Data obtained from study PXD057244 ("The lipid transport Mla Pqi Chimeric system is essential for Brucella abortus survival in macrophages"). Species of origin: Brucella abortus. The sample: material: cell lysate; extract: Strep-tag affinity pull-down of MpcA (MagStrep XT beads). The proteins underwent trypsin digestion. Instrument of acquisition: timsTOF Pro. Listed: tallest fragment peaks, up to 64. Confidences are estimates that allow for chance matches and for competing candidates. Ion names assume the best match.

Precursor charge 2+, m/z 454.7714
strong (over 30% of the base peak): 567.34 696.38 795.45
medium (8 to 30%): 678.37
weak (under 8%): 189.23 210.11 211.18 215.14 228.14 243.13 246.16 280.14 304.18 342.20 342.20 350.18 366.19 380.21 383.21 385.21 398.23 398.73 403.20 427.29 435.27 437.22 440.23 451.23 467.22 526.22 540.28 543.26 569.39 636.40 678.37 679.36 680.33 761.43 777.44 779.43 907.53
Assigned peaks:
246.16 → y2 +AR
383.21 → y3 +H
567.34 → y5 +LA
696.38 → y6 +E
795.45 → y7 +V
398.23 → y7^2
342.20 → b3 +IVE
366.19 → y3-NH3
437.22 → y4-NH3
678.37 → y6-H2O
679.36 → y6-NH3
777.44 → y7-H2O
215.14 → int(EL-CO)
243.13 → int(EL)
280.14 → int(AHA)
451.23 → int(ELAH)
Proposed sequence: IVELAHAR
Conf.: 99%
Could also be: none
Mods: none; Calculated monoisotopic mass: 907.5240 Da; Mass error: +4.7 ppm; Intensity explained: 83%; Bond coverage: 5 of 7; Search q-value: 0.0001; Protein's organism: Brucella abortus; Precursor neutral mass: 907.528 Da